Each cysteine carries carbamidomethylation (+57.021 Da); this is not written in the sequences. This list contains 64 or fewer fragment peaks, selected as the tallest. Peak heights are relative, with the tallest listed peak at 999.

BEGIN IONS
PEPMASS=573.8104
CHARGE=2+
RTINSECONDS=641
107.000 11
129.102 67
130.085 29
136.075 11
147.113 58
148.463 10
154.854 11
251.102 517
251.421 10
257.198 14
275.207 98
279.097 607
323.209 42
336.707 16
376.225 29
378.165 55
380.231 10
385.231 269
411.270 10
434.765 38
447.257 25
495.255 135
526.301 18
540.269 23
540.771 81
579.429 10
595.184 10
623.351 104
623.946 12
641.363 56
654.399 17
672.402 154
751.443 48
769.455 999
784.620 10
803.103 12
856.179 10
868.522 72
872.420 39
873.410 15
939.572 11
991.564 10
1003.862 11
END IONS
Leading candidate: N[Deamidated]YVPPKGDKK, probability 0.99
Formula: C52H83N13O16
Monoisotopic mass: 1145.6081 Da
Backbone bonds with an ion: 6 of 9
Organism: Homo sapiens
Precursor neutral mass: 1145.606 Da
Stretches of unproven order: N1-Y2, P5-K6, G7-D8
Peaks accounted for:
y1: 147.113
y2: 275.207
y4: 447.257
y6: 672.402
y6^2: 336.707
y7: 769.455
y7^2: 385.231
y8: 868.522
y8^2: 434.765
b2: 279.097
b3: 378.165
b8: 872.420
y1-H2O: 129.102
y1-NH3: 130.085
y2-H2O: 257.198
y7-H2O: 751.443
y7-H2O^2: 376.225
a2: 251.102
PPK internal: 323.209
PPKG internal: 380.231
PPKGD internal: 495.255
PKGDK internal: 526.301
PPKGDK internal: 623.351
immonium Y: 136.075

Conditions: Sample organism: Homo sapiens. Proteins were digested with trypsin. The spectra were recorded with HCD fragmentation.